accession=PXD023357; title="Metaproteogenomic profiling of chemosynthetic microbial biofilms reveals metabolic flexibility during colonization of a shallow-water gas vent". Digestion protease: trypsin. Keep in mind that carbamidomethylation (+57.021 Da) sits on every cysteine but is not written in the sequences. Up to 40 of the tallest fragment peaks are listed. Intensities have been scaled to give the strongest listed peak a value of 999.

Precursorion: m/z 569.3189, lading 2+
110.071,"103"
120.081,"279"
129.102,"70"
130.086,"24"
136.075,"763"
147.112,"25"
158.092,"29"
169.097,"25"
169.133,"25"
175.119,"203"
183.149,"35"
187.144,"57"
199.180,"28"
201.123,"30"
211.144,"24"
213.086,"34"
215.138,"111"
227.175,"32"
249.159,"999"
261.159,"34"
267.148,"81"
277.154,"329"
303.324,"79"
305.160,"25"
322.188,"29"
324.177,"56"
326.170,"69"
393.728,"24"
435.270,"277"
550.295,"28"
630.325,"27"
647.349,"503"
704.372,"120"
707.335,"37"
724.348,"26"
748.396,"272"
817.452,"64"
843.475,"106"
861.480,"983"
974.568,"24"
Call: YILTPDIFR
How sure: 0.99
Modified residues: none | Chemical formula: C55H84N12O14 | Intensity explained: 87% | Backbone bonds with an ion: 8 of 8 | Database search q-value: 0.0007 | Precursor neutral mass: 1136.623 Da | Residues the ladder does not order: none
Peak labels: a2 (249.159), y7 (861.480), imm(Y) (136.075), y5 (647.349), b2 (277.154), imm(F) (120.081), y3 (435.270), y6 (748.396), y1 (175.119), int. LT (215.138), y7-H2O (843.475), int. PDI (326.170), int. LT-CO (187.144), y5++ (324.177), int. IF (261.159), int. PD (213.086), int. IL (227.175), y2 (322.188), y1-NH3 (158.092), y4 (550.295), int. IL-CO (199.180), y5-NH3 (630.325), y2-NH3 (305.160), y8 (974.568)